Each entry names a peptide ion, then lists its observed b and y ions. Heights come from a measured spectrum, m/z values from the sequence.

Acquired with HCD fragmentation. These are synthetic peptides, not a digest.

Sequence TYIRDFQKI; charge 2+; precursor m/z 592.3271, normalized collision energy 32
132.102=4 [y1];
260.197=33 [y2];
265.118=19 [b2];
460.272=2 [y7++];
526.780=4 [b8++];
534.303=5 [b4];
535.324=2 [y4];
541.803=2 [y8++];
649.330=23 [b5];
796.399=26 [b6];
806.452=8 [y6];
919.536=17 [y7];
924.457=100 [b7];
1052.552=12 [b8];
1082.599=2 [y8]

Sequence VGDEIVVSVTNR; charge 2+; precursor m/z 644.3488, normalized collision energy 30
157.097=4 [b2];
175.119=4 [y1];
272.124=18 [b3];
289.162=3 [y2];
390.210=10 [y3];
401.167=31 [b4];
489.278=9 [y4];
514.251=25 [b5];
576.310=51 [y5];
613.319=15 [b6];
675.378=75 [y6];
712.388=2 [b7];
774.447=100 [y7];
887.531=25 [y8];
1016.573=5 [y9];
1131.600=3 [y10];
1188.622=9 [y11]

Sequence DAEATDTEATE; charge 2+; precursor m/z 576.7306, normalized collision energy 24
148.060=16 [y1];
187.071=98 [b2];
249.108=37 [y2];
316.114=100 [b3];
387.151=43 [b4];
488.199=44 [b5];
550.235=10 [y5];
603.226=19 [b6];
665.262=7 [y6];
766.310=14 [y7];
837.347=19 [y8];
904.353=43 [b9]

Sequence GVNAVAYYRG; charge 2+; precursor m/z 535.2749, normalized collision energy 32
136.074=11 [immonium Y];
157.097=10 [b2];
232.140=2 [y2];
271.140=27 [b3];
342.177=22 [b4];
395.204=8 [y3];
441.246=2 [b5];
558.267=23 [y4];
629.304=100 [y5];
728.373=52 [y6];
799.410=21 [y7];
913.453=28 [y8]

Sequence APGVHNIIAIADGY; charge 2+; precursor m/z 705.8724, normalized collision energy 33
169.097=6 [b2];
182.081=42 [y1];
226.119=4 [b3];
239.103=45 [y2];
345.190=4 [b7++];
354.130=13 [y3];
401.732=21 [b8++];
425.167=11 [y4];
437.251=29 [b9++];
462.246=9 [b5];
493.793=11 [b10++];
538.251=5 [y5];
576.289=13 [b6];
689.373=30 [b7];
802.457=55 [b8];
873.494=100 [b9];
986.578=52 [b10];
1057.615=23 [b11];
1172.642=10 [b12];
1229.664=5 [b13]

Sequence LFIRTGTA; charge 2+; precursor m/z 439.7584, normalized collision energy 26
191.103=3 [y2];
261.160=29 [b2];
349.172=1 [y4];
383.216=4 [y7++];
395.235=2 [b7++];
505.273=13 [y5];
530.345=4 [b4];
618.357=100 [y6];
631.393=1 [b5];
688.414=4 [b6];
765.425=31 [y7];
789.462=4 [b7]

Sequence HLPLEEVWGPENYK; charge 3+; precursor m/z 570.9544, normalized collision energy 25
147.113=2 [y1];
251.150=10 [b2];
295.668=5 [b5++];
310.176=3 [y2];
325.661=12 [y5++];
354.172=10 [y6++];
360.190=16 [b6++];
409.724=9 [b7++];
424.219=6 [y3];
447.211=43 [y7++];
461.287=10 [b4];
496.745=3 [y8++];
502.764=7 [b8++];
531.274=4 [b9++];
553.262=3 [y4];
590.330=18 [b5];
650.314=47 [y5];
707.336=100 [y6];
719.372=96 [b6];
818.441=95 [b7];
893.415=83 [y7];
992.484=5 [y8];
1004.520=5 [b8];
1061.542=3 [b9];
1121.526=1 [y9]

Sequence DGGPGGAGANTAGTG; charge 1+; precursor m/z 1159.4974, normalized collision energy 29
512.210=59 [b7];
640.269=97 [b9];
754.311=60 [b10];
855.359=62 [b11];
926.396=43 [b12];
930.428=100 [y12];
987.449=65 [y13]

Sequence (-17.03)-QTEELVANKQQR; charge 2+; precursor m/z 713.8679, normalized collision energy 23
175.119=10 [y1];
303.178=6 [y2];
342.130=10 [b3];
422.243=7 [y7++];
431.236=23 [y3];
471.172=55 [b4];
478.785=25 [y8++];
543.307=19 [y9++];
559.331=12 [y4];
584.256=58 [b5];
607.828=8 [y10++];
673.374=32 [y5];
683.325=36 [b6];
744.411=100 [y6];
754.362=10 [b7];
843.480=38 [y7];
956.564=8 [y8];
1124.558=6 [b10]

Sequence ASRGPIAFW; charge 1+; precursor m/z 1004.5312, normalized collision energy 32
205.097=12 [y1];
315.178=100 [b3];
352.166=20 [y2];
372.199=40 [b4];
582.336=12 [b6];
633.340=22 [y5];
653.373=38 [b7];
690.361=16 [y6];
800.441=75 [b8]

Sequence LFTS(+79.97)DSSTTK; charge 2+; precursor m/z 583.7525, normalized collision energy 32
147.113=100 [y1];
248.160=32 [y2];
261.160=85 [b2];
349.208=15 [y3];
362.207=10 [b3];
436.240=15 [y4];
453.676=9 [y8++];
523.272=65 [y5];
527.210=30 [y9++];
638.299=34 [y6];
805.298=32 [y7];
906.345=34 [y8];
1053.414=27 [y9]

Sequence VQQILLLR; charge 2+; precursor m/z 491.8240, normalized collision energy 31
175.119=21 [y1];
228.134=35 [b2];
288.203=13 [y2];
356.193=8 [b3];
401.287=17 [y3];
514.371=29 [y4];
627.455=33 [y5];
755.514=100 [y6];
883.572=8 [y7]

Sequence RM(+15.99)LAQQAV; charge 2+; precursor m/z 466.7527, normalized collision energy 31
118.086=47 [y1];
189.123=34 [y2];
244.636=17 [b4++];
304.144=9 [b2];
308.665=45 [b5++];
317.182=28 [y3];
372.695=16 [b6++];
408.213=18 [b7++];
417.228=34 [b3];
488.265=100 [b4];
616.324=100 [b5];
744.382=69 [b6];
815.419=14 [b7]

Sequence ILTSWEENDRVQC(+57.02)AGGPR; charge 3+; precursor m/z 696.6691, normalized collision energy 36
175.119=8 [y1];
227.175=28 [b2];
272.172=3 [y2];
328.223=3 [b3];
329.193=3 [y3];
386.215=7 [y4];
457.252=6 [y5];
500.759=39 [y9++];
558.272=4 [y10++];
615.294=20 [y11++];
617.282=8 [y6];
679.815=30 [y12++];
744.336=40 [y13++];
745.341=29 [y7];
837.376=40 [y14++];
844.409=12 [y8];
880.892=54 [y15++];
931.416=100 [y16++];
973.463=2 [b8];
987.958=24 [y17++]